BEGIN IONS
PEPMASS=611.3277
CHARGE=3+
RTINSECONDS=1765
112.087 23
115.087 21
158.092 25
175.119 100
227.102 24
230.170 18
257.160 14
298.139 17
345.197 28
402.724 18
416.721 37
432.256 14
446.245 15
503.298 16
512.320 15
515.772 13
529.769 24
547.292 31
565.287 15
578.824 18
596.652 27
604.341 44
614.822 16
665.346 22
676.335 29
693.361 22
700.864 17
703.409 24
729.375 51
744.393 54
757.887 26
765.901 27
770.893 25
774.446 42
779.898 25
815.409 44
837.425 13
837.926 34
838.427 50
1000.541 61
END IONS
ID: (tmt)-DTTERPEAVTAGTVR
Estimated confidence: 0.99
Other contenders: none
Theoretical neutral mass: 1830.9638 Da; Matched intensity: 77%; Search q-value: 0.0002; Residues the ladder does not order: P6-E7
Annotated peaks: 175.119 = y(1), 1000.541 = y(10), 744.393 = y(14)^2, 729.375 = b(12)^2, 604.341 = y(6), 815.409 = b(5)-NH3, 774.446 = y(8), 416.721 = b(5)^2, 547.292 = b(3), 676.335 = b(4), 345.197 = b(1), 770.893 = b(13)-H2O^2, 158.092 = y(1)-NH3, 779.898 = b(13)^2, 529.769 = b(7)^2, 703.409 = y(7), 227.102 = internal-PE, 112.087 = imm R-NH3, 665.346 = b(10)^2, 578.824 = y(11)^2, 230.170 = tag ion, 700.864 = b(11)^2, 298.139 = internal-PEA, 503.298 = y(5), 614.822 = b(9)^2, 446.245 = b(2), 565.287 = b(8)^2, 257.160 = y(2)-NH3, 432.256 = y(4)

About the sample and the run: Protease used: trypsin.